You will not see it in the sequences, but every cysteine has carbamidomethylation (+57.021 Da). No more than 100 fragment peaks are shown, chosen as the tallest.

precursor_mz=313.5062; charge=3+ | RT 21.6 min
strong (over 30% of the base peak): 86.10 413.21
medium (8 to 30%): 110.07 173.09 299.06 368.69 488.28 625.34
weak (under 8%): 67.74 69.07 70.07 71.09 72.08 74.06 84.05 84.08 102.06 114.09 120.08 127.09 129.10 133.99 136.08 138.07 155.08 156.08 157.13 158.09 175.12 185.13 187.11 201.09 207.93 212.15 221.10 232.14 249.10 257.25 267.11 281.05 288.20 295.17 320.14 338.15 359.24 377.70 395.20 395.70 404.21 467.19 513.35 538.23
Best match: IAEHEALR
Est. probability: 99%
Mods: none | Precursor error: -1.4 ppm | Matched intensity: 77% | Measured neutral mass: 937.497 Da | Order not shown by the fragments: none
Ions assigned:
imm(L/I) 86.10
y7²⁺ 413.21
imm(H) 110.07
y4 488.28
y6-H2O²⁺ 368.69
y5 625.34
internal AE-CO 173.09
y1 175.12
y3 359.24
y6²⁺ 377.70
internal AE 201.09
internal AEH 338.15
internal EH 267.11
internal EH-H2O 249.10
a2 157.13
imm(E) 102.06
y2 288.20
imm(E-H2O) 84.05
b2 185.13
y1-NH3 158.09
internal AEHE 467.19
internal AEH-H2O 320.14
y7-H2O²⁺ 404.21

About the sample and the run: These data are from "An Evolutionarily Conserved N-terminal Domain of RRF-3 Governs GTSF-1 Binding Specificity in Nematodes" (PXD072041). The study's record names Caenorhabditis briggsae and Pristionchus pacificus. Recorded for this sample: material: whole animals (gravid adults); genotype: wild type; treatment: IgG control (rabbit IgG); time: adult; extract: immunoprecipitation. Digestion: trypsin. Mass spectrometer Q Exactive Plus, fragmentation HCD.